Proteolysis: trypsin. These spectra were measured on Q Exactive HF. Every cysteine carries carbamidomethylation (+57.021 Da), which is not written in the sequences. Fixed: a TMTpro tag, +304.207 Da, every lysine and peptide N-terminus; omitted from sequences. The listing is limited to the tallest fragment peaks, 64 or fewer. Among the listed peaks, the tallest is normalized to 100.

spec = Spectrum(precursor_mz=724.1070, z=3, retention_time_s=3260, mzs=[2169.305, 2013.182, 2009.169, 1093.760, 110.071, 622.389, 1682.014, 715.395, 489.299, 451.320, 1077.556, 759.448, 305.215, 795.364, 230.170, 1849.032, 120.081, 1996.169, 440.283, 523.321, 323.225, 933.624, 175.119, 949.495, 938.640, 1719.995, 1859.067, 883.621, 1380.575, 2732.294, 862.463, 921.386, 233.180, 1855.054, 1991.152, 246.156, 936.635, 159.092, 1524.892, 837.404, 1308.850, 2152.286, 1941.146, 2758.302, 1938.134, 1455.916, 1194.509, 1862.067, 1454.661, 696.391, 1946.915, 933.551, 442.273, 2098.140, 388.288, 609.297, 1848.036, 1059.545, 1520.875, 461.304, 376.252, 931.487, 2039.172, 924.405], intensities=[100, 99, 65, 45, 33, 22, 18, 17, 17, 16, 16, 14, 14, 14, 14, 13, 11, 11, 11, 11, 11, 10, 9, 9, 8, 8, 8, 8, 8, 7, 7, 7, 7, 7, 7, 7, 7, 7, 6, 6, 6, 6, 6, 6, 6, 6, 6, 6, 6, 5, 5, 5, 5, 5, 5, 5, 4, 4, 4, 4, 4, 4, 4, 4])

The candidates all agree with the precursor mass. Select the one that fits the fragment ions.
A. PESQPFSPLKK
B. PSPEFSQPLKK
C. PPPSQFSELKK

Select B (PSPEFSQPLKK). Matched b and y ions per candidate: 5 for A, 12 for B and 3 for C.

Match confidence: 0.99
Marked peaks: {"120.081": "immonium F", "305.215": "whole tag", "451.320": "y1", "461.304": "a2", "489.299": "b2", "715.395": "b4", "862.463": "b5", "883.621": "y2", "931.487": "b6-H2O", "949.495": "b6", "1059.545": "b7-H2O", "1077.556": "b7", "1093.760": "y4", "1308.850": "y6", "1455.916": "y7", "1682.014": "y9", "1719.995": "b10"}